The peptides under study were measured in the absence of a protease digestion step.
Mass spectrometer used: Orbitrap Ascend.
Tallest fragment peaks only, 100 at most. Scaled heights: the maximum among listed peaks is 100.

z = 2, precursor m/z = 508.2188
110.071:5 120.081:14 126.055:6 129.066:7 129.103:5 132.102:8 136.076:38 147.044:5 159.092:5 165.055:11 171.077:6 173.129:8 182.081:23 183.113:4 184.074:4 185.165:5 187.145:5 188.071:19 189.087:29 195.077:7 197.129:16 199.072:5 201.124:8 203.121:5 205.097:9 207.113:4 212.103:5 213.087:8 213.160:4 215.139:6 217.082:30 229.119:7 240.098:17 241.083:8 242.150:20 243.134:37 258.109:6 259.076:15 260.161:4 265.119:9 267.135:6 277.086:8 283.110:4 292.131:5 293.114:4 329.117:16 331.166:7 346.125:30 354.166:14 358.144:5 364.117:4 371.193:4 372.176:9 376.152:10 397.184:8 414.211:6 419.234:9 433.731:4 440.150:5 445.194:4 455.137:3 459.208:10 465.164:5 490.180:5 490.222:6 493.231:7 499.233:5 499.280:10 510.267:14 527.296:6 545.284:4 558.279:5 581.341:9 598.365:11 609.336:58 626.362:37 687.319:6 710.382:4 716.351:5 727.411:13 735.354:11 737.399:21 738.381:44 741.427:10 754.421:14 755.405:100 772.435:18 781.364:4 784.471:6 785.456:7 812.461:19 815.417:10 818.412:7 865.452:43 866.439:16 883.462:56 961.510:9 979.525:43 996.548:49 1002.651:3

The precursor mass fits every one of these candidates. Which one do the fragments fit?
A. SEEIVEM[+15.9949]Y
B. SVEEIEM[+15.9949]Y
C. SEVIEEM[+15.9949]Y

Answer: A
Totals of matched b and y ions: 7 for A, 5 for B and 5 for C.

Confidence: very strong, 99%
Identified fragments: immonium Y (136.076), b3 (346.125), b2 (217.082), a2 (189.087), y1 (182.081), y2 (329.117), y6-CH4SO (735.354), b4 (459.208), y2-CH4SO (265.119), y4-CH4SO (493.231), b6 (687.319), b5 (558.279), b2-H2O (199.072), y3-H2O (440.150)